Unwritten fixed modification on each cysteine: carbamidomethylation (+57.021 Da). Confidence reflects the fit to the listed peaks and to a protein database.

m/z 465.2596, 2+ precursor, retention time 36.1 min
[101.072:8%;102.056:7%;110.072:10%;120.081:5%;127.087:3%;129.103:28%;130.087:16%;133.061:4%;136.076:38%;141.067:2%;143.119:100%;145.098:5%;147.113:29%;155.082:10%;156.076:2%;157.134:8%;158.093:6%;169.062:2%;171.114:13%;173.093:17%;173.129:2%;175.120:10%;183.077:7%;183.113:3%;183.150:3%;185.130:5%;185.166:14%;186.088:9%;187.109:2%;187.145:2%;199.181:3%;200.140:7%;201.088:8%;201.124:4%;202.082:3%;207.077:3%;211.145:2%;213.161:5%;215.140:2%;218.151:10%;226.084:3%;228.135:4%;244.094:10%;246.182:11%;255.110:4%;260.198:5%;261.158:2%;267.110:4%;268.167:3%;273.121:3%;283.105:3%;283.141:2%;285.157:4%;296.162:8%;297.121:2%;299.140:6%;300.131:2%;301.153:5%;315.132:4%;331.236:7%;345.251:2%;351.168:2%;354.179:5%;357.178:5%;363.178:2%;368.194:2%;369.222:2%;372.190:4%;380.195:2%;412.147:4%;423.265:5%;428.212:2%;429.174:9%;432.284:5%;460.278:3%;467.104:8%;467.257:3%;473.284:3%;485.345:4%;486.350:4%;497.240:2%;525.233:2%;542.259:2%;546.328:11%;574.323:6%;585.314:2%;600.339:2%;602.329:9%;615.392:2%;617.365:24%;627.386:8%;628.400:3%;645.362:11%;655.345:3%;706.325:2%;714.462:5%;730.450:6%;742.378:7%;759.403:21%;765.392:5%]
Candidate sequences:
#1 GINANELAK, 0.99
Molecular formula: C39H68N12O14
Explained intensity: 42%
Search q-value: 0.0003
Protein's organism: Candida albicans
Peaks accounted for: 102.056 is E immonium, 129.103 is y(1)-H2O, 130.087 is y(1)-NH3, 143.119 is a(2), 147.113 is y(1), 171.114 is b(2), 200.140 is y(2)-H2O, 201.124 is y(2)-NH3, 218.151 is y(2), 285.157 is b(3), 297.121 is int(ANE-H2O), 300.131 is int(NAN), 315.132 is int(ANE), 331.236 is y(3), 357.178 is int(NEL), 429.174 is int(NANE), 460.278 is y(4), 574.323 is y(5), 645.362 is y(6), 742.378 is y(7)-NH3, 759.403 is y(7), 765.392 is b(8)-H2O

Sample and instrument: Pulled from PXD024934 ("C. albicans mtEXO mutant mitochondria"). The sample was taken from Candida albicans. Recorded for this sample: material: isolated mitochondria; extract: FASP trypsin digest. The sample was digested using trypsin. Precursors were fragmented using HCD; instrument: LTQ Orbitrap Elite.